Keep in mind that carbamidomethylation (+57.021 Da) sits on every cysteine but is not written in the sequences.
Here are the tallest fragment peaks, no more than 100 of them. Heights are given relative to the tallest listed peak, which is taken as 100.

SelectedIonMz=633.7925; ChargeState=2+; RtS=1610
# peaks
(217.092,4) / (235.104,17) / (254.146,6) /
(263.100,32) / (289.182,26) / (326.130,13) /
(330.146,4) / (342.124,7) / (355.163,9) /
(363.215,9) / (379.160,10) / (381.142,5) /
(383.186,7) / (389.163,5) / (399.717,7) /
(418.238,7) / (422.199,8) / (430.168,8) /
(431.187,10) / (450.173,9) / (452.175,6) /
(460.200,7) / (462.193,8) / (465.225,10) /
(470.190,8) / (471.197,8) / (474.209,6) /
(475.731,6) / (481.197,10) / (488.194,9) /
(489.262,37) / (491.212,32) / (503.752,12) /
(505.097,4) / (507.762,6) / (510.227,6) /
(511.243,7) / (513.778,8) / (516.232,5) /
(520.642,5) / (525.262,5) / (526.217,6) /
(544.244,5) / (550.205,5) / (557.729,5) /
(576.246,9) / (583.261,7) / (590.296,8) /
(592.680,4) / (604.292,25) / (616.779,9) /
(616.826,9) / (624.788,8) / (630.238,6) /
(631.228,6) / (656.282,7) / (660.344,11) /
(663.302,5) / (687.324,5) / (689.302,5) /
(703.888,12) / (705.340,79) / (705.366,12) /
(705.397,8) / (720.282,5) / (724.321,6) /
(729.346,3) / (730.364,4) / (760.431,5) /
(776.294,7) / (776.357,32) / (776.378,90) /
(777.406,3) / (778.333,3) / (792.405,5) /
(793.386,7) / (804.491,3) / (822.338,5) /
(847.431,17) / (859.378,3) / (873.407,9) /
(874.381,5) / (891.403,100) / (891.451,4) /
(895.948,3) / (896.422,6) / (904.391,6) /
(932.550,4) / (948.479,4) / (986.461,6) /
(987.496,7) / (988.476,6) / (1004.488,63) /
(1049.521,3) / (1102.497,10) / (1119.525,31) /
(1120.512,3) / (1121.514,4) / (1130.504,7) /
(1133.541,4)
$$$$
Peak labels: 235.10 a2, 263.10 b2, 289.18 y3, 489.26 y5, 491.21 b4, 544.24 b5-H2O, 604.29 y6, 624.79 precursor-H2O²⁺, 663.30 b6, 687.32 y7-H2O, 705.34 y7, 776.38 y8, 778.33 b7, 873.41 y9-H2O, 874.38 y9-NH3, 891.40 y9, 986.46 y10-H2O, 1004.49 y10, 1102.50 y11-NH3, 1119.53 y11
Likeliest peptide: FDLDATDAEAAK
Posterior probability: 99%
Intensity explained: 51%
Bonds covered: 8 of 11
Source protein: Phosphoribosylformylglycinamidine synthase subunit PurS (purS, A0A0H3CCH0)
Organism: Caulobacter vibrioides
Precursor neutral mass: 1265.570 Da
Order taken from the database: A8-E9, A10-K12

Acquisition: The origin of the sample is Caulobacter vibrioides NA1000. Sample details: strain: NA1000; medium: PYE. Proteolytic enzyme: trypsin. The data come from timsTOF Pro.